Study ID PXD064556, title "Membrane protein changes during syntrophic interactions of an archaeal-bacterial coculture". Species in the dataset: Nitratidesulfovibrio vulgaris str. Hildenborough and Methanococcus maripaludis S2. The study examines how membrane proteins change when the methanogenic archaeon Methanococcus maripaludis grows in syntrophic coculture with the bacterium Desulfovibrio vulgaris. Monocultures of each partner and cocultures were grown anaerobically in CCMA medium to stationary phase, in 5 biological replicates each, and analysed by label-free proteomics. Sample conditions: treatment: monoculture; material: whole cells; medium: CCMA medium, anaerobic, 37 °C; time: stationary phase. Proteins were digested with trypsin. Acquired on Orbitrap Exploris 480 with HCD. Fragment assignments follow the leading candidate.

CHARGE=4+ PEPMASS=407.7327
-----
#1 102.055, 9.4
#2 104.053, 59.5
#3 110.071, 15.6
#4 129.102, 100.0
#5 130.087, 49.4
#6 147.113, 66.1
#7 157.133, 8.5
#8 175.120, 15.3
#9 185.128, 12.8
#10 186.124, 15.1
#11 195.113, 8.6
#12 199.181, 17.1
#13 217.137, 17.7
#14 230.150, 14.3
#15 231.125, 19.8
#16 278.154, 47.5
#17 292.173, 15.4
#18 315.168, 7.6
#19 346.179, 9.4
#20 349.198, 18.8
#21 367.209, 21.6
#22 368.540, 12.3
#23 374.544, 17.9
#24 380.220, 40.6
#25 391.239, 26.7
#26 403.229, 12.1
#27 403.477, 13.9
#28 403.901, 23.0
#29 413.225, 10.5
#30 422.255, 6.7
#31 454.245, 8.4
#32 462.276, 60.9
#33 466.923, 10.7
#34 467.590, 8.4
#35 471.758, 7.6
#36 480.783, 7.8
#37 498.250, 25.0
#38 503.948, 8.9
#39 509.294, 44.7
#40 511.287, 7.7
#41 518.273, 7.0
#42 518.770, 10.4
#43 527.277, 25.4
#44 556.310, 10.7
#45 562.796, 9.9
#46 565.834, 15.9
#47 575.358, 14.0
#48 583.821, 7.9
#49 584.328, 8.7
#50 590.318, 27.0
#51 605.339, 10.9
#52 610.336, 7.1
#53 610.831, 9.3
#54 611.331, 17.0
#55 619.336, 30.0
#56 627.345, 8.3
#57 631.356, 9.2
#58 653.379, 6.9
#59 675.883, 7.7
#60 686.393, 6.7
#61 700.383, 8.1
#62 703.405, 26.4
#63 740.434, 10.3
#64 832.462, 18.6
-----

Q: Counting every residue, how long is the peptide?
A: A total of 14 residues.

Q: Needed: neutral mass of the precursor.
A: 1626.902 Da; that is (m/z − 1.00728) times 4.

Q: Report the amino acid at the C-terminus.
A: That is lysine (K).

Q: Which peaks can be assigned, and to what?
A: 147.113 y1; 278.154 y2; 391.239 y3; 462.276 y4; 575.358 y5; 832.462 y7; 480.783 y8 2+; 509.294 y9 2+; 565.834 y10 2+; 631.356 y11 2+; 466.923 y12 3+; 230.150 b2; 367.209 b3; 498.250 b4; 611.331 b5; 527.277 b9 2+; 583.821 b10 2+; 619.336 b11 2+; 413.225 b11 3+; 675.883 b12 2+; 129.102 y1-H2O; 130.087 y1-NH3; 686.393 y6-NH3; 349.198 b3-H2O; 454.245 b8-H2O 2+; 518.273 b9-H2O 2+; 518.770 b9-NH3 2+; 610.336 b11-H2O 2+; 610.831 b11-NH3 2+; 403.229 precursor-H2O 4+; 403.477 precursor-NH3 4+; 157.133 int IA-CO; 185.128 int IA; 186.124 int GK; 315.168 int GKE; 102.055 immonium E; 104.053 immonium M; 110.071 immonium H; 584.328 b10 2+ M+1

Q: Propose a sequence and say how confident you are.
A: TKHMIGKEQIALMK
Est. probability: 99%

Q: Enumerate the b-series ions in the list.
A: b2, b3, b4, b5, b9, b10, b11 and b12.

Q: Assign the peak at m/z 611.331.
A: m/z 611.331 is due to b5, that is, the first 5 residues (TKHMI), charge 1+.